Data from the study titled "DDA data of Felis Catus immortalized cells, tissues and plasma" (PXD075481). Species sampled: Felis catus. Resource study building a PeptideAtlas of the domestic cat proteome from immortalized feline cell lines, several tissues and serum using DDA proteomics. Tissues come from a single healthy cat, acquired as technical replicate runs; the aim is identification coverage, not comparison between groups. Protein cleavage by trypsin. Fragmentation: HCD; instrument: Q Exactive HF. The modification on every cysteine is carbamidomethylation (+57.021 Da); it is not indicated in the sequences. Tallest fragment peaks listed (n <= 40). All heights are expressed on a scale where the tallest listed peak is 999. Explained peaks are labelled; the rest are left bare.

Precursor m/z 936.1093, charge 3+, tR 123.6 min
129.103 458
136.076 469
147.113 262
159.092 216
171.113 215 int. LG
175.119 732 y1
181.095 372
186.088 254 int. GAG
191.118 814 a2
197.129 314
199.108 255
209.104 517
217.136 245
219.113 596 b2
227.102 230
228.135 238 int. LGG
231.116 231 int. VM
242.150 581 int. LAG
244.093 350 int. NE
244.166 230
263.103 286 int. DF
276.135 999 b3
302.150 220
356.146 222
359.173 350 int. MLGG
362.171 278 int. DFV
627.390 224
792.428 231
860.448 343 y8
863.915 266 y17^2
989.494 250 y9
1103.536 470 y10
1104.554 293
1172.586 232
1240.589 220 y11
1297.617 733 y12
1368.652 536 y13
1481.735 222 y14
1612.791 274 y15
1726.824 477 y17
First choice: AFGAGADFVMLGGMLAGHNESGGELIER [0.90]
Chemical formula: C121H188N34O39S2
Calculated monoisotopic mass: 2805.3214 Da
Error: -5.5 ppm
Matched intensity: 66%
Bonds covered: 12 of 27
Protein: GMP reductase (GMPR2, A0ABI8A1I7)